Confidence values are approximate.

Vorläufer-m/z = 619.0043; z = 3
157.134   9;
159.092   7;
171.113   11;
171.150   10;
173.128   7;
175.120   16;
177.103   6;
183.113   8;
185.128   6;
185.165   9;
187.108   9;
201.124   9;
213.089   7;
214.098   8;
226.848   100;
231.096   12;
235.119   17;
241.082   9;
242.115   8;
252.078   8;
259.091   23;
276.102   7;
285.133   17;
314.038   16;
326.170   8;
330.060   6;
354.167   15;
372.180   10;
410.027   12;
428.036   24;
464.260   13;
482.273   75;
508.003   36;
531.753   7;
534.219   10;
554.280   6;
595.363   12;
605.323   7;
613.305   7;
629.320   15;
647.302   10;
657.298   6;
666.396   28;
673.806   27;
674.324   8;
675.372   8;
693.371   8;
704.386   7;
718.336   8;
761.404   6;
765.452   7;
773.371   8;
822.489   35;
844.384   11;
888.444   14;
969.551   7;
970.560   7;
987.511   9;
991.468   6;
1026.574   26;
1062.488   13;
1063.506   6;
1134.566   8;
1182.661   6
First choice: EEIVTTGVGFGVAIPHTK
P(correct): 99%
Alternative assignments: none found
Modifications: none | Formula: C84H135N21O26 | Intensity explained: 33% | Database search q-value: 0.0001 | Protein match: Multiphosphoryl transfer protein (fryA, Q8XBQ8) | Protein positions: 732-749 | Stretches of unproven order: V4-T6, G7-V8, P15-K18
Assigned peaks:
482.273	y4
595.363	y5 +I
666.396	y6 +A
765.452	y7 +V
822.489	y8 +G
969.551	y9 +F
1026.574	y10 +G
1182.661	y12 +GV
259.091	b2 +EE
372.180	b3 +I
464.260	y4-H2O
241.082	b2-H2O
354.167	b3-H2O
554.280	b5-H2O
231.096	a2
970.560	y9 iso1
Probable second peptide in the scan: GLADDDHFVGLAIDEDR, charge 3, m/z 619.96; its peaks: b2 171.113, y1 175.120, y4 534.219, y5 647.302, y6 718.336, y8 888.444, y9 987.511

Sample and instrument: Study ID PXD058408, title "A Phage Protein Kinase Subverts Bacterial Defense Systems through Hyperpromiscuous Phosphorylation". The sample was taken from Escherichia coli. Experimental condition: material: cells. Digested with trypsin. Fragmentation was done with HCD.